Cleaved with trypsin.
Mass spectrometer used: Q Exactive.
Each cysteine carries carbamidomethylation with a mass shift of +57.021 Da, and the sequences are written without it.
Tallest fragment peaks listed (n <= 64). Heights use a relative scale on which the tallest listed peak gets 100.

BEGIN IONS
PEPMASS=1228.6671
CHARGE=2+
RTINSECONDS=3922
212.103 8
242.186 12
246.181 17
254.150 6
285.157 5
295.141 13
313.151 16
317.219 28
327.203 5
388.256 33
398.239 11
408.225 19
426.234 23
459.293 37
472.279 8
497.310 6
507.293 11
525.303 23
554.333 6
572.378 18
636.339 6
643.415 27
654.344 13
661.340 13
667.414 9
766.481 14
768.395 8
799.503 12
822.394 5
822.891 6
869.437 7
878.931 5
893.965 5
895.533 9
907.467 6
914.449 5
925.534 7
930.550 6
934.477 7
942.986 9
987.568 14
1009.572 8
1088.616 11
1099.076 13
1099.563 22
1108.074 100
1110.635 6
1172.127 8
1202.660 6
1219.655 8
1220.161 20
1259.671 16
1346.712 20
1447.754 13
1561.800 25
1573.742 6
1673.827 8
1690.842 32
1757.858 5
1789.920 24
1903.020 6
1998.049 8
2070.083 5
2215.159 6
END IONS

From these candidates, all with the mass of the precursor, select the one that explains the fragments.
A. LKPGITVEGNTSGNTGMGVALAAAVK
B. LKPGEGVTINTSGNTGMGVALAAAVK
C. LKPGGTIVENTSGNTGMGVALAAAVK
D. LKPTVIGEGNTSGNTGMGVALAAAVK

LKPGGTIVENTSGNTGMGVALAAAVK (C). Count the b and y ions that match: 25 for A, 26 for B, 31 for C and 25 for D.

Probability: 99%
Ions assigned: [(212.103, "internal PGG"), (242.186, "b2"), (246.181, "y2"), (313.151, "internal PGGT"), (317.219, "y3"), (327.203, "internal ALAA"), (388.256, "y4"), (426.234, "internal PGGTI"), (459.293, "y5"), (525.303, "internal PGGTIV"), (554.333, "b6"), (572.378, "y6"), (643.415, "y7"), (667.414, "b7"), (766.481, "b8"), (799.503, "y9"), (895.533, "b9"), (907.467, "b19^2"), (930.550, "y10"), (934.477, "b20-17^2"), (942.986, "b20^2"), (987.568, "y11"), (1009.572, "b10"), (1088.616, "y12"), (1099.076, "y24-18^2"), (1099.563, "y24-17^2"), (1108.074, "y24^2"), (1110.635, "b11"), (1172.127, "y25^2"), (1202.660, "y13"), (1219.655, "prec-18^2"), (1220.161, "prec-17^2"), (1259.671, "y14"), (1346.712, "y15"), (1447.754, "y16"), (1561.800, "y17"), (1673.827, "y18-17"), (1690.842, "y18"), (1789.920, "y19"), (1903.020, "y20"), (1998.049, "b21"), (2215.159, "y24")]